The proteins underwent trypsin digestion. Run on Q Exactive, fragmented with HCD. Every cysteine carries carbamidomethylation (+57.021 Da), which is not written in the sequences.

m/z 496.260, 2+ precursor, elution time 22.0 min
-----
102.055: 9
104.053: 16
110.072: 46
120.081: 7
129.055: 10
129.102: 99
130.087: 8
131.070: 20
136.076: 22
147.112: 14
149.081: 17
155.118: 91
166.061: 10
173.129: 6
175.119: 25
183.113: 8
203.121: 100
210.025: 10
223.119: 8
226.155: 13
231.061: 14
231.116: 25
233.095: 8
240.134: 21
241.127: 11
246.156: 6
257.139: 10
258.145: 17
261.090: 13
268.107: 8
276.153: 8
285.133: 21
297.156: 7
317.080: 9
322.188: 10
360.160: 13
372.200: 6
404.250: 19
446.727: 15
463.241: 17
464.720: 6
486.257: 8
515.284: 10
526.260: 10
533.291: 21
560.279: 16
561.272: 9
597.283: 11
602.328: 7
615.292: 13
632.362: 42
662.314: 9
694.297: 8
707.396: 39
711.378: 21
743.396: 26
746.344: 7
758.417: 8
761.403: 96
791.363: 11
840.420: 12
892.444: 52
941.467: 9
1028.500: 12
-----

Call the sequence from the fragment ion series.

Neutral precursor mass: 990.505 Da, from m/z 496.260 at charge 2+.

With water plus a proton (19.018) as the starting point, the y ladder from the C-terminus reads:
y1 147.112: +128.094 = K
y2 276.153: +129.041 = E
y3 404.250: +128.097 = K
y4 533.291: +129.041 = E
y5 632.362: +99.071 = V
y6 761.403: +129.041 = E
y7 892.444: +131.041 = M
MH+ exceeds the last y ion by 99.07, corresponding to V

Beginning at a proton (1.007), read the b ions from the N-terminus:
b2 231.116: +230.109 = a gap that may be E + T, or M + V (this step gives no order)
b3 360.160: +129.044 = E

Peptide matched to the spectrum: VMEVEKEK, computed mass 990.506 Da.

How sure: very high
Peak labels: 147.112 is y_1; 276.153 is y_2; 404.250 is y_3; 533.291 is y_4; 632.362 is y_5; 761.403 is y_6; 892.444 is y_7; 446.727 is y_7^2; 231.116 is b_2; 360.160 is b_3; 129.102 is y_1-H2O; 130.087 is y_1-NH3; 258.145 is y_2-H2O; 515.284 is y_4-H2O; 743.396 is y_6-H2O; 372.200 is y_6-H2O^2; 203.121 is a_2; 486.257 is internal-EVEK; 102.055 is imm(E); 104.053 is imm(M)
Looks chimeric with: VNDESTEGKTSYR, charge 3, m/z 495.90; its peaks: 175.119 is y_1; 526.260 is y_4; 711.378 is y_6; 840.420 is y_7; 941.467 is y_8; 1028.500 is y_9